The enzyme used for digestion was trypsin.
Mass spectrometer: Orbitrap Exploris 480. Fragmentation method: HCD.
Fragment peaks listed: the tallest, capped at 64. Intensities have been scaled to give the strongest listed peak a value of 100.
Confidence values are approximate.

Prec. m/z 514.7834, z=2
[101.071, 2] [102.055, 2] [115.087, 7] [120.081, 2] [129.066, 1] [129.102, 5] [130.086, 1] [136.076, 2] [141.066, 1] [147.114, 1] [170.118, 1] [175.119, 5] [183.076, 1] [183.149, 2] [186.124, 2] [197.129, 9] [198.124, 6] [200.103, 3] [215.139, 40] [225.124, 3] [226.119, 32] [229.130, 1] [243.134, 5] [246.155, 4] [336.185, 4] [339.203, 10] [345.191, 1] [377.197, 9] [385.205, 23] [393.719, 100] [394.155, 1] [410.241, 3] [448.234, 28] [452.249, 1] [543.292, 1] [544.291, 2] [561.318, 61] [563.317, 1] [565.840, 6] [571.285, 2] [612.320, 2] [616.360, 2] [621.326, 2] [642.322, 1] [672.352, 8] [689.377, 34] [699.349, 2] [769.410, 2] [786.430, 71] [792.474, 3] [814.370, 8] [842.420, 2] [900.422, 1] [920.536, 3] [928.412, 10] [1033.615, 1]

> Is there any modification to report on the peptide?
No modification to report.

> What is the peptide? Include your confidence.
ELPQLAMAR
How sure: 99%

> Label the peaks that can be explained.
- 393.719: y7++
- 786.430: y7
- 561.318: y5
- 215.139: a2
- 689.377: y6
- 226.119: internal PQ
- 448.234: y4
- 385.205: y7-NH3++
- 339.203: internal LPQ
- 377.197: y3
- 672.352: y6-NH3
- 198.124: internal PQ-CO
- 175.119: y1
- 243.134: b2
- 246.155: y2
- 225.124: b2-H2O
- 410.241: internal PQLA
- 102.055: a1
- 769.410: y7-NH3
- 544.291: y5-NH3
- 612.320: internal PQLAMA
- 101.071: Imm-Q
- 563.317: b5-H2O
- 345.191: y6++
- 229.130: y2-NH3

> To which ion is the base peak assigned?
m/z: 393.719 | Ion: y7++ | Description: the last 7 residues (PQLAMAR), charge 2+